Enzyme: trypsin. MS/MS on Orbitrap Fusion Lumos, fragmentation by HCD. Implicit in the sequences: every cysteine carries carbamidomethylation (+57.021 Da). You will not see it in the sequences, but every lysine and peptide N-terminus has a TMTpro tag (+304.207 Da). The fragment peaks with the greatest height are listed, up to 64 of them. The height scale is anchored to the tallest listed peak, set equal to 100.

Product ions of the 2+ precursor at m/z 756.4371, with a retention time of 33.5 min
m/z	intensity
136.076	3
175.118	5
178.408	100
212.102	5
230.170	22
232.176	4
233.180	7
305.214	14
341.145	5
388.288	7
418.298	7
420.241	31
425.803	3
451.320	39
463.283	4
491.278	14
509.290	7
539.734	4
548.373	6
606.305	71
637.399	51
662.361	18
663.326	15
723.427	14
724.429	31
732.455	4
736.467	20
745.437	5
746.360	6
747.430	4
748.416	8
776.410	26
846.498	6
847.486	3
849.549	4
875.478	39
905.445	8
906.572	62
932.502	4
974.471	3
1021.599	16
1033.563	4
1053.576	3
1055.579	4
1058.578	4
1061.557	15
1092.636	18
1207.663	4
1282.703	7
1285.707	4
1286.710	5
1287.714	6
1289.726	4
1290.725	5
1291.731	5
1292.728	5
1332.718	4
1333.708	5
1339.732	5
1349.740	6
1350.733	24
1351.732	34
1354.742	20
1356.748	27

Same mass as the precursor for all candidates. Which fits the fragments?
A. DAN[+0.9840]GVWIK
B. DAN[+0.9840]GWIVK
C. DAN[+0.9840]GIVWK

C, which is DAN[+0.9840]GIVWK. b and y ions that find a matching peak: 10 for A, 10 for B and 14 for C.

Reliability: near certain
Fragment assignments: 606.31 = b3, 906.57 = y5, 637.40 = y2, 451.32 = y1, 875.48 = b6, 420.24 = b1, 776.41 = b5, 736.47 = y3, 1092.64 = y7, 1021.60 = y6, 663.33 = b4, 1061.56 = b7, 305.21 = intact tag, 491.28 = b2, 748.42 = a5, 747.43 = prec-H2O++, 849.55 = y4, 1033.56 = a7, 463.28 = a2, 847.49 = a6